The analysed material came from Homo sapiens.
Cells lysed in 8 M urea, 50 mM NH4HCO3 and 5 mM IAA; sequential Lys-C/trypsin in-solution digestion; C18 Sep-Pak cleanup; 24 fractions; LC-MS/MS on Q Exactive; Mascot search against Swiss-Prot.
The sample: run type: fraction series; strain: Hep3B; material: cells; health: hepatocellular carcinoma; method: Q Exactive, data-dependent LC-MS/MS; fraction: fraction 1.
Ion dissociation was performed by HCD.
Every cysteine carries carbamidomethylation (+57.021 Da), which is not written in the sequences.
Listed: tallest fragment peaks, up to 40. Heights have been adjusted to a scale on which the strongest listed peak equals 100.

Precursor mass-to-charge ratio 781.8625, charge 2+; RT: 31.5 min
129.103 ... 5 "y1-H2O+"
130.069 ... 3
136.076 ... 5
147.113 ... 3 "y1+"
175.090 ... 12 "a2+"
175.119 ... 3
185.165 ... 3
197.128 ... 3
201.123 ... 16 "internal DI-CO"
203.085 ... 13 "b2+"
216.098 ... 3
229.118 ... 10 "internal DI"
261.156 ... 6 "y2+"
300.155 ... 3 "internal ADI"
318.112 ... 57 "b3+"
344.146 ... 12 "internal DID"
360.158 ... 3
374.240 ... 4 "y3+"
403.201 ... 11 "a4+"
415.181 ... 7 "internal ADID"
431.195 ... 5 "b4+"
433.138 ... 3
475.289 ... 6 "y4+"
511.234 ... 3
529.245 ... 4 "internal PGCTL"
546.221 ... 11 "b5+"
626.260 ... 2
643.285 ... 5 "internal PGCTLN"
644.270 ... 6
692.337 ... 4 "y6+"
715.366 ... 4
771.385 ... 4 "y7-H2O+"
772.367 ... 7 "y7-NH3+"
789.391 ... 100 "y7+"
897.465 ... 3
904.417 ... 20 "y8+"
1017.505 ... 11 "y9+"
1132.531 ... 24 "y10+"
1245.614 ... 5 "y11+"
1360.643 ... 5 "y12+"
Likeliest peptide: MADIDLDPGCTLNK 0.99
Modifications: only the fixed ones | Molecular formula: C64H107N17O24S2 | Calculated mass: 1561.7116 Da | Precursor error: -0.8 ppm | Explained intensity: 90% | Protein: Threonine--tRNA ligase 1, cytoplasmic (TARS1, P26639) | Residues: 647-660 | Organism: Homo sapiens | Neutral mass: 1561.710 Da | Order taken from the database: M1-A2, G9-C10